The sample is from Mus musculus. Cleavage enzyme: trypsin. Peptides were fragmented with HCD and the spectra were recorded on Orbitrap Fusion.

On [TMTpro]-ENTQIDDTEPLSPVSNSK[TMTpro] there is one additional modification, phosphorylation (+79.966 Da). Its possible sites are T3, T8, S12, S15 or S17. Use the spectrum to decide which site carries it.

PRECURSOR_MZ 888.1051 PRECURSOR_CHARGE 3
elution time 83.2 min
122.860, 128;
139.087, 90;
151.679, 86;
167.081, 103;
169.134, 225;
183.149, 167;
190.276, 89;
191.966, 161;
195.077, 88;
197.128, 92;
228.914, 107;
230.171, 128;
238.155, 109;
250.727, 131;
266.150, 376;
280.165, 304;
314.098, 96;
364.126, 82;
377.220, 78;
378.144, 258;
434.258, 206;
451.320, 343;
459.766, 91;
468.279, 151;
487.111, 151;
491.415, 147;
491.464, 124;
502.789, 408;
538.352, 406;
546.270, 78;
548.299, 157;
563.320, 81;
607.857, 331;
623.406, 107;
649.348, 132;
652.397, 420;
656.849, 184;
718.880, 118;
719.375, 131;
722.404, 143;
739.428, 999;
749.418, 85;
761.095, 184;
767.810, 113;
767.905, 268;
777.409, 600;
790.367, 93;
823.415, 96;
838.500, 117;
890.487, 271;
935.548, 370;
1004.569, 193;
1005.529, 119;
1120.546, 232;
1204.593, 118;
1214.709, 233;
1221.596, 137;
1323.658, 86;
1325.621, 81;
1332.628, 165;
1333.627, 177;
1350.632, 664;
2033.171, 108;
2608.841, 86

Placement on S12 fits y(6)(2+) at 468.279, y(4) at 739.428 and y(6) at 935.548; placement on S15 does not. Ion(s) y(9)(2+) at 656.849, b(8) at 1221.596 and b(9) at 1350.632: match for S12, no match for T8. S12 accounts for y(2) at 538.352, y(3) at 652.397 and y(4) at 739.428, which S17 cannot do. The answer is S12, corresponding to [TMTpro]-ENTQIDDTEPLS[Phospho]PVSNSK[TMTpro].

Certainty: near certain, 99%
Fragment assignments: 169.134 int(PV-CO) | 197.128 int(PV) | 364.126 int(S[Phospho]PV) | 378.144 int(PLS[Phospho]) | 434.258 b(1) | 451.320 y(1) | 459.766 y(6)-NH3(2+) | 468.279 y(6)(2+) | 502.789 y(7)-H3PO4(2+) | 538.352 y(2) | 548.299 b(2) | 607.857 y(9)-H3PO4(2+) | 649.348 b(3) | 652.397 y(3) | 656.849 y(9)(2+) | 722.404 y(4)-NH3 | 739.428 y(4) | 749.418 a(4) | 777.409 b(4) | 838.500 y(5) | 890.487 b(5) | 935.548 y(6) | 1004.569 y(7)-H3PO4 | 1005.529 b(6) | 1120.546 b(7) | 1214.709 y(9)-H3PO4 | 1221.596 b(8) | 1332.628 b(9)-H2O | 1333.627 b(9)-H2O M+1 | 1350.632 b(9)